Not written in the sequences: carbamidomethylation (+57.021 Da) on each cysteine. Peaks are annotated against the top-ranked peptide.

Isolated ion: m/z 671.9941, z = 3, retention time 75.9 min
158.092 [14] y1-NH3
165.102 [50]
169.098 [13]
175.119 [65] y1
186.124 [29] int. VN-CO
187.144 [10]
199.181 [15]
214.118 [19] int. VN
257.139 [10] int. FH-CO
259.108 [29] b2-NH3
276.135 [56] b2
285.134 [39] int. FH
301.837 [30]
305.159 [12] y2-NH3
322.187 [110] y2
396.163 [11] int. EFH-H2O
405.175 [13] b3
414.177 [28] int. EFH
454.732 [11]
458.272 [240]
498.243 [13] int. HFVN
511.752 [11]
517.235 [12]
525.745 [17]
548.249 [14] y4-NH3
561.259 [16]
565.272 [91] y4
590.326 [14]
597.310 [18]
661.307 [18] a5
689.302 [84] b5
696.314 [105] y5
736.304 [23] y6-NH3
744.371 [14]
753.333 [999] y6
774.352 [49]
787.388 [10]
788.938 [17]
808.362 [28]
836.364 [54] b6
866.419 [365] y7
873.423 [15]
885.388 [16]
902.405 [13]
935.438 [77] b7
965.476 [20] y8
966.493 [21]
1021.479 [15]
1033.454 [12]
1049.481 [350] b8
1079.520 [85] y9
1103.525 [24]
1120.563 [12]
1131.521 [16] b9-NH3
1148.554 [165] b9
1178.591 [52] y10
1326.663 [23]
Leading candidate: FQEFHFVNVIGMNEFR
Conf.: almost certain, 99%
Modifications: none; Elemental formula: C94H132N24O24S; Bond coverage: 12 of 15; Species: Sordaria macrospora; Measured neutral mass: 2012.960 Da; Residues whose order the peaks leave open: F1-Q2, F4-H5, N13-E14

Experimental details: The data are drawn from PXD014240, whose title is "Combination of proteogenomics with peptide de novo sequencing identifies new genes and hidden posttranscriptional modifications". Taxon: Sordaria macrospora. Conditions of this sample: strain: R19027 (wild type); genotype: wild type; genome: PRJNA391581; material: mycelium; time: 7 days; medium: BMM liquid medium; method: trypsin digestion, pH 8. The proteins underwent trypsin digestion.